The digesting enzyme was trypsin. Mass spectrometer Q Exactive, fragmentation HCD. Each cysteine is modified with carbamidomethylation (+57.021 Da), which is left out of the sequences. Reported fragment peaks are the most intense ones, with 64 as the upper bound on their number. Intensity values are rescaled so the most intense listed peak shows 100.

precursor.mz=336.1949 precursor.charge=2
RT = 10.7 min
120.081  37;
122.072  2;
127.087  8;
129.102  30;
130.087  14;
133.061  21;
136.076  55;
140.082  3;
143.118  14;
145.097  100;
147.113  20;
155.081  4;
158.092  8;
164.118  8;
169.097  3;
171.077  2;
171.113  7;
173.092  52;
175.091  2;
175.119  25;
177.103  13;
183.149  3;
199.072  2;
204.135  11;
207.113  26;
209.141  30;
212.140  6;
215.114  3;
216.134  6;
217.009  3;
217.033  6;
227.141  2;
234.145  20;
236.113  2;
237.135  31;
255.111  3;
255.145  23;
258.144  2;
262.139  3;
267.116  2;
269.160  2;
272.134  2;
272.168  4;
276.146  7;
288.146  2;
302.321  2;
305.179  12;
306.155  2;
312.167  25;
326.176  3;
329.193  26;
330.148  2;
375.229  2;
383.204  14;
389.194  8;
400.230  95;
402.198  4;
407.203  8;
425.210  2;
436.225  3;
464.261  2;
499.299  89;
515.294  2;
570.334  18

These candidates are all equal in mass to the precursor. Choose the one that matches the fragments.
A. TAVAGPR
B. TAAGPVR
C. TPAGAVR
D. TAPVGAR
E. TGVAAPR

Selected: A, TAVAGPR. The matched b and y ions number 7 for A, 4 for B, 2 for C, 4 for D and 4 for E.

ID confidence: 0.99
What each peak is: a2 145.097, y4 400.230, y5 499.299, b2 173.092, y3 329.193, y1 175.119, y3-NH3 312.167, y2-NH3 255.145, y6 570.334, int. AV-CO 143.118, y4-NH3 383.204, y1-NH3 158.092, int. AV 171.113, b2-H2O 155.081, y2 272.168